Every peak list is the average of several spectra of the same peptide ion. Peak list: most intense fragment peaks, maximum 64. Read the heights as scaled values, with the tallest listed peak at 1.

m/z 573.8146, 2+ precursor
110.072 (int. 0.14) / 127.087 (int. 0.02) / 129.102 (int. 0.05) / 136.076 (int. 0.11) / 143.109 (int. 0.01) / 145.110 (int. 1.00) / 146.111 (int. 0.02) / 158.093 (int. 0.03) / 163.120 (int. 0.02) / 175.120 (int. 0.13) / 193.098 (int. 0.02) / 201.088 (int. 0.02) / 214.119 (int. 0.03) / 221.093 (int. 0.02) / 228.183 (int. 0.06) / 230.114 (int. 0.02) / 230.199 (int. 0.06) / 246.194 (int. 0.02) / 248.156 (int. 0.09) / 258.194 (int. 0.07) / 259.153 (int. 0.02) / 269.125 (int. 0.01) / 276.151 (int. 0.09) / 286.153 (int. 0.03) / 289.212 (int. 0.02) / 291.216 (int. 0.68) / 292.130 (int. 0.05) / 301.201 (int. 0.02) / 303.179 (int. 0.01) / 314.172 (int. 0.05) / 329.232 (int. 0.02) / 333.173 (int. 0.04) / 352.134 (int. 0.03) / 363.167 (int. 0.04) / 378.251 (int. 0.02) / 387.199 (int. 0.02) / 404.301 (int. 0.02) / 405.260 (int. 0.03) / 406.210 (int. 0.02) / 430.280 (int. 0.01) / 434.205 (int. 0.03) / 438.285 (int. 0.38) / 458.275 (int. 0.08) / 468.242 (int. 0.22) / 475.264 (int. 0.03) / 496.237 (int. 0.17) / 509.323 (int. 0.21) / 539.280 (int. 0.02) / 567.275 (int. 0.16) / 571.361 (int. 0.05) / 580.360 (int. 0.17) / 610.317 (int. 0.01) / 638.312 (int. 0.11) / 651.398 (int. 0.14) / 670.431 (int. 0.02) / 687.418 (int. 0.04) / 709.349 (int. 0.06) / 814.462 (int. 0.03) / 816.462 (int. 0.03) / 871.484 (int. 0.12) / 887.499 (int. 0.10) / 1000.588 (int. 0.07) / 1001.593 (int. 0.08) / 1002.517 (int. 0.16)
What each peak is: 136.076 [immonium Y]; 145.110 [tag ion]; 146.111 [tag ion iso1]; 193.098 [internal GY-CO]; 214.119 [internal AAA]; 221.093 [internal GY]; 248.156 [a1]; 276.151 [b1]; 291.216 [y1]; 292.130 [internal GYA]; 333.173 [b2]; 363.167 [internal GYAA]; 438.285 [y2]; 468.242 [a3]; 496.237 [b3]; 509.323 [y3]; 539.280 [a4]; 567.275 [b4]; 580.360 [y4]; 610.317 [a5]; 638.312 [b5]; 651.398 [y5]; 709.349 [b6]; 814.462 [y6]; 871.484 [y7]
ID: [iTRAQ4plex]-MGYAAAFK[iTRAQ4plex]
Assignment confidence: 0.99
Chemical formula: C48[13C]6H83N11[15N]2O12S | Bond coverage: 7 of 7 | Residues the ladder does not order: none

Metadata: The analysed material came from Plasmodium falciparum. Fragmentation | HCD.